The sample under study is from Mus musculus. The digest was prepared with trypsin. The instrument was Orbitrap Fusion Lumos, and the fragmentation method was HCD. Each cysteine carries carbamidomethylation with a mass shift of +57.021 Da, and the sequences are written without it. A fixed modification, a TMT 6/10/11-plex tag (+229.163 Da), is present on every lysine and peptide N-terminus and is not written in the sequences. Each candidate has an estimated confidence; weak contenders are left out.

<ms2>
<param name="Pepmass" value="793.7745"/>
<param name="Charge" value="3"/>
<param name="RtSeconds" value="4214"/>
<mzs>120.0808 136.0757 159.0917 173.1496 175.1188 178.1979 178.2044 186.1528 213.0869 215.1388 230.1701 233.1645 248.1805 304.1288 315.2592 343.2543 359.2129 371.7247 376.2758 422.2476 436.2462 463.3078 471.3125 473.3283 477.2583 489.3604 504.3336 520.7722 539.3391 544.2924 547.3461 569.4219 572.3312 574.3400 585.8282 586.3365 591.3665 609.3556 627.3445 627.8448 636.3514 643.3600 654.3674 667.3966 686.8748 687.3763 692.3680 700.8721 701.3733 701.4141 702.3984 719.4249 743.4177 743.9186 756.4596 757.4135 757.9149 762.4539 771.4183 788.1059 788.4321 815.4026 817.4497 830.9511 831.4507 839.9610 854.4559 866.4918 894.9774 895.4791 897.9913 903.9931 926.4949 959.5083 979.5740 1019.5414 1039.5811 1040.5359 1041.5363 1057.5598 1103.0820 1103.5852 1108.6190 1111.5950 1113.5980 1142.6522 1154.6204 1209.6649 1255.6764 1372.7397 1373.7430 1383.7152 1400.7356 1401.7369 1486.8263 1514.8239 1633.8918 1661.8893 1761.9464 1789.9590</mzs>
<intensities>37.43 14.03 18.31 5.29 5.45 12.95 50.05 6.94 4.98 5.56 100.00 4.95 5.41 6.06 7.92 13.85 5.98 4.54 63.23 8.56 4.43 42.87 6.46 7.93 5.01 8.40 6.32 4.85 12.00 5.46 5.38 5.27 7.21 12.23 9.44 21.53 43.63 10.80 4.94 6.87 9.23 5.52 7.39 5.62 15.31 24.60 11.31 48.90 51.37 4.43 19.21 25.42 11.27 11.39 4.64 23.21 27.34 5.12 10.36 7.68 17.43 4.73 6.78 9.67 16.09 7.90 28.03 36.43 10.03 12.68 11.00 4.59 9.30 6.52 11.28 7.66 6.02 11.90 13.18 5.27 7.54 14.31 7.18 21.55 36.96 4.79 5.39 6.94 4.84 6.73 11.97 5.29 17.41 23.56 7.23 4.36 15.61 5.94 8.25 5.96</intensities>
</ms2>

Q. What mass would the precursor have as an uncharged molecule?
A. The neutral mass is 2378.302 Da, from (m/z − 1.00728) × 3.

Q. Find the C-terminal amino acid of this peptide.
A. Lysine, symbol K.

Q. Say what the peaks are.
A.
376.2758 y1
463.3078 y2
591.3665 y3
719.4249 y4
866.4918 y5
979.5740 y6
1108.6190 y7
1209.6649 y8
343.2543 b1
471.3125 b2
586.3365 b3
371.7247 b4 2+
436.2462 b5 2+
1057.5598 b6
585.8282 b7 2+
636.3514 b8 2+
1400.7356 b9
700.8721 b9 2+
757.4135 b10 2+
830.9511 b11 2+
894.9774 b12 2+
574.3400 y3-NH3
701.4141 y4-H2O
702.3984 y4-NH3
854.4559 b5-NH3
1040.5359 b6-NH3
520.7722 b6-NH3 2+
627.3445 b8-H2O 2+
1383.7152 b9-NH3
315.2592 a1
1372.7397 a9
788.1059 p-NH3 3+
215.1388 int. LT
120.0808 imm F
159.0917 imm W
230.1701 intact tag
627.8448 b8-H2O 2+ iso1
701.3733 b9 2+ iso1
757.9149 b10 2+ iso1
831.4507 b11 2+ iso1
895.4791 b12 2+ iso1
1041.5363 b6-NH3 iso1
1401.7369 b9 iso1

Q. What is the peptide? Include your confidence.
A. LQDREWLTELFQQSK
Reliability: confident

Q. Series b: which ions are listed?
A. b1, b2, b3, b4, b5, b6, b7, b8, b9, b10, b11 and b12.

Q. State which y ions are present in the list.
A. y1, y2, y3, y4, y5, y6, y7 and y8.

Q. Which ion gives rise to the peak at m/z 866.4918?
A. m/z 866.4918 represents y5, namely the last 5 residues (FQQSK), charge 1+.

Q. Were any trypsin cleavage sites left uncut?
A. 1 missed: after R4.